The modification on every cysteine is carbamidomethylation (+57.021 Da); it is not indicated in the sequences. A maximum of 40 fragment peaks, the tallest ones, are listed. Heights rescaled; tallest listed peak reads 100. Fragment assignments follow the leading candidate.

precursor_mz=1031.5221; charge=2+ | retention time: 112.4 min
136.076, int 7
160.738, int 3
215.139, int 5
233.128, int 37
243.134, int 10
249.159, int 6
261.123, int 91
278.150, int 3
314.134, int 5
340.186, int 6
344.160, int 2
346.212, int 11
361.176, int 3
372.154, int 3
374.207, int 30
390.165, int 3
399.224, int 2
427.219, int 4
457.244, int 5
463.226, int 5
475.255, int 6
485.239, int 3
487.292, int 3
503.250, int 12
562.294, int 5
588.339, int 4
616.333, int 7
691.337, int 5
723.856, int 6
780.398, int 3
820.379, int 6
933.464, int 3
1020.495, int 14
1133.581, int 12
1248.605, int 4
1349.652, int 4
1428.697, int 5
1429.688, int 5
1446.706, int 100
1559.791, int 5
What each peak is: 136.076 is immonium Y, 215.139 is a2, 233.128 is internal PY-CO, 243.134 is b2, 261.123 is internal PY, 314.134 is internal PTD, 340.186 is b3, 372.154 is internal EPY-H2O, 374.207 is internal PYI, 390.165 is internal EPY, 427.219 is internal IPTD, 463.226 is y4, 475.255 is a4, 485.239 is b4-H2O, 503.250 is b4, 562.294 is y5, 588.339 is a5, 616.333 is b5, 691.337 is y6, 723.856 is y13++, 780.398 is y14++, 820.379 is y7, 933.464 is y8, 1020.495 is y9, 1133.581 is y10, 1248.605 is y11, 1349.652 is y12, 1428.697 is y13-H2O, 1429.688 is y13-NH3, 1446.706 is y13, 1559.791 is y14
Rank 1: IEPYIPTDISIEEVSSNR
Confidence: near certain
Elemental formula: C90H144N22O33; Monoisotopic mass: 2061.0266 Da; Precursor mass error: +1.5 ppm; Cleavages seen: 13 of 17; Source protein: DNA-directed RNA polymerase subunit alpha (rpoA, A0AAI8QGM9); Position in protein: 6-23; Taxon: Helicobacter cinaedi; Neutral mass: 2061.030 Da

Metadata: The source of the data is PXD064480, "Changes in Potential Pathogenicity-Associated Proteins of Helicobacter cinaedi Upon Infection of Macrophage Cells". Derived from Helicobacter cinaedi CCUG 18818 = ATCC BAA-847. Sample conditions: strain: ATCC BAA-847. The sample was digested using trypsin. Measured on Q Exactive HF.